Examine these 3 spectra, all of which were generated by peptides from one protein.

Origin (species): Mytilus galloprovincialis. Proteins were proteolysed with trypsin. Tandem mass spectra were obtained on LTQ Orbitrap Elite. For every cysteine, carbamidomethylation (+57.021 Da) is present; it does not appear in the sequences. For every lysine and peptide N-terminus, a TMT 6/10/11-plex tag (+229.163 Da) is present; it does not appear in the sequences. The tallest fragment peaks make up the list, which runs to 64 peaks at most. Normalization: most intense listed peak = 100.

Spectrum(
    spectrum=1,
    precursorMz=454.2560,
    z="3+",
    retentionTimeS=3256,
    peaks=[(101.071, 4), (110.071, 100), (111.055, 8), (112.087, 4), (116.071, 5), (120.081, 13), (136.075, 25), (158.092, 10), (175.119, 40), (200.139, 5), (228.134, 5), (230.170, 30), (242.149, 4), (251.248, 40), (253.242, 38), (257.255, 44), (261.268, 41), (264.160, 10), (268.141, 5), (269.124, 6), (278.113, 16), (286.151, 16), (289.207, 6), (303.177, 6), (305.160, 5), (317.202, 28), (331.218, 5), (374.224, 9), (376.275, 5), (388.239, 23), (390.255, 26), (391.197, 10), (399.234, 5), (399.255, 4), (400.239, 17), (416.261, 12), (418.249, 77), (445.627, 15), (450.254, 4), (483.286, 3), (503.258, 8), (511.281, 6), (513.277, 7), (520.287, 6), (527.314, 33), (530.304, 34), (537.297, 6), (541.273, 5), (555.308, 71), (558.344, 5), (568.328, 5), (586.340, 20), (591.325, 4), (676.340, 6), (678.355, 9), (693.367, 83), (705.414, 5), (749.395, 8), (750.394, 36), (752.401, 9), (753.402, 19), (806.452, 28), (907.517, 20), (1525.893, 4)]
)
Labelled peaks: 101.071 (immonium Q), 110.071 (immonium H), 112.087 (immonium R-NH3), 136.075 (immonium Y), 158.092 (y1-NH3), 175.119 (y1), 200.139 (NL-CO internal), 228.134 (NL internal), 230.170 (cleaved tag), 242.149 (LQ internal), 278.113 (YN internal), 286.151 (y2-NH3), 289.207 (a1), 303.177 (y2), 317.202 (b1), 390.255 (a2), 391.197 (IYN internal), 399.234 (y3-NH3), 400.239 (b2-H2O), 416.261 (y3), 418.249 (b2), 513.277 (y4-NH3), 527.314 (a3), 530.304 (y4), 537.297 (b3-H2O), 555.308 (b3), 676.340 (y5-NH3), 693.367 (y5), 806.452 (y6)
Proposed peptides: {"STHIYNLQR": 0.99}

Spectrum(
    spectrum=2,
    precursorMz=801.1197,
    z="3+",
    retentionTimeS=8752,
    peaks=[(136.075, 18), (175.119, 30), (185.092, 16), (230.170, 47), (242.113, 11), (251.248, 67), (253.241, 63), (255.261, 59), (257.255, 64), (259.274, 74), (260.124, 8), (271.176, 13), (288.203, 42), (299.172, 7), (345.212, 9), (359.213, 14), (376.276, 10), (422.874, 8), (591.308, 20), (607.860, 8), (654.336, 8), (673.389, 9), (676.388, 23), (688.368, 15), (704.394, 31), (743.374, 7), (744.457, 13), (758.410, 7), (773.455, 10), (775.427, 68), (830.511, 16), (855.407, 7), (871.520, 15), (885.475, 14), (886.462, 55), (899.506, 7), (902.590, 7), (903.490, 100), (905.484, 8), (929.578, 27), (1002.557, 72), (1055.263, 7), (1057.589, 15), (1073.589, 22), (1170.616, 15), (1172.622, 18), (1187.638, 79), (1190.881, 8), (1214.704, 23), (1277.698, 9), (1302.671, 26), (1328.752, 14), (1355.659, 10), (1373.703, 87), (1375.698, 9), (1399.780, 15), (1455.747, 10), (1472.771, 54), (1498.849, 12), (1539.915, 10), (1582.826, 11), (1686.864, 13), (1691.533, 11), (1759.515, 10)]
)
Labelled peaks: 175.119 (y1), 230.170 (cleaved tag), 271.176 (y2-NH3), 288.203 (y2), 299.172 (AVQ internal), 359.213 (b1), 591.308 (y5), 607.860 (b7^2), 704.394 (y6), 758.410 (y7-NH3), 775.427 (y7), 830.511 (b3), 885.475 (y8-H2O), 886.462 (y8-NH3), 903.490 (y8), 929.578 (b4), 1002.557 (y9), 1057.589 (b16^2), 1073.589 (y10), 1170.616 (y11-NH3), 1187.638 (y11), 1214.704 (b7), 1302.671 (y12), 1328.752 (b8), 1373.703 (y13), 1399.780 (b9), 1455.747 (y14-NH3), 1472.771 (y14), 1498.849 (b10)
Proposed peptides: {"EKNVVADNAVQALSSELR": 0.99}

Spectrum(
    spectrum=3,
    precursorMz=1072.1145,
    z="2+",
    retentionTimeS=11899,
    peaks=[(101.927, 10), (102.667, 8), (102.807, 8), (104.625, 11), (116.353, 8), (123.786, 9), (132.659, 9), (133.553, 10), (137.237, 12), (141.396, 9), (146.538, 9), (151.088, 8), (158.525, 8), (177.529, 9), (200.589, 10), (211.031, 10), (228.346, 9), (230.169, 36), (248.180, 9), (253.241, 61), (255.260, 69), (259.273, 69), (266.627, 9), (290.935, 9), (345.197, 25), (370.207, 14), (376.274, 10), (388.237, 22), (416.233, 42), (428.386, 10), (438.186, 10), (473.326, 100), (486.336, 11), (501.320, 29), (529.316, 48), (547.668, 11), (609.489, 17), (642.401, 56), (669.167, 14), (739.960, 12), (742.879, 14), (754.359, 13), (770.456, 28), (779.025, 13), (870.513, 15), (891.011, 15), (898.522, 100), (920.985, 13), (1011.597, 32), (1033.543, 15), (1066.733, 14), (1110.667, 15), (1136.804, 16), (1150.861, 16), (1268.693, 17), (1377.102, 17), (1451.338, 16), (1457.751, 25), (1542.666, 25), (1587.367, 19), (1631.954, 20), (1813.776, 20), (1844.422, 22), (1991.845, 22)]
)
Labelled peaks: 230.169 (cleaved tag), 345.197 (b1), 370.207 (IQQ internal), 376.274 (y1), 388.237 (a2), 416.233 (b2), 473.326 (y2), 501.320 (a3), 529.316 (b3), 642.401 (b4), 770.456 (b5), 891.011 (y14-H2O^2), 898.522 (b6), 1011.597 (b7), 1033.543 (y7), 1110.667 (b8)
Proposed peptides: {"DALIQQLVSMENVPK": 0.99}

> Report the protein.
Coiled-coil domain-containing protein 170 (MGAL_10B083858, A0A8B6BSQ3).

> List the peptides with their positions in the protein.
DALIQQLVSMENVPK (105-119), STHIYNLQR (585-593), EKNVVADNAVQALSSELR (722-739).

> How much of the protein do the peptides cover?
5% coverage, from 42 of 861 residues.